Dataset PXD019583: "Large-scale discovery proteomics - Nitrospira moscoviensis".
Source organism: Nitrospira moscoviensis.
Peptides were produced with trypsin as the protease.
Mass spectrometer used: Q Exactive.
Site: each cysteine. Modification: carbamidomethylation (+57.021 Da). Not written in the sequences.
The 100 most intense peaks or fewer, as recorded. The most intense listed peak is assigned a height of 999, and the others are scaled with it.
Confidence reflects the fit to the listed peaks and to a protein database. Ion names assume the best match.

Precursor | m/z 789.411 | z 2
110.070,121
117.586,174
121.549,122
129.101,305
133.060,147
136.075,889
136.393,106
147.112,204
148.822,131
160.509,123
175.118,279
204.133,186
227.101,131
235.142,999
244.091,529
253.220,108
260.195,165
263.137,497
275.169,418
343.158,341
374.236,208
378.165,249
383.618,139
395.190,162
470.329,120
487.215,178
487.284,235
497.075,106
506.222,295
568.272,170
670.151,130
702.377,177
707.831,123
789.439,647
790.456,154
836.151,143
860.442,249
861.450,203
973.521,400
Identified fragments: 147.112 is y1, 204.133 is y2, 275.169 is y3, 374.236 is y4, 702.377 is y8, 860.442 is y10, 973.521 is y11, 263.137 is b2, 378.165 is b3, 506.222 is b4, 129.101 is y1-H2O, 235.142 is a2, 244.091 is int. DQ, 343.158 is int. VDQ, 136.075 is immonium Y, 861.450 is y10 isotope
Possible sequences:
1. YVDQVIGTGEAAVAGK (very high, 99%)
Formula: C69H112N18O24
Calculated monoisotopic mass: 1576.8097 Da
Bond coverage: 10 of 15
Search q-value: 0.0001
Protein's organism: Nitrospira moscoviensis
Neutral mass: 1576.807 Da
Order not shown by the fragments: Y1-V2, G7-T8, G9-A12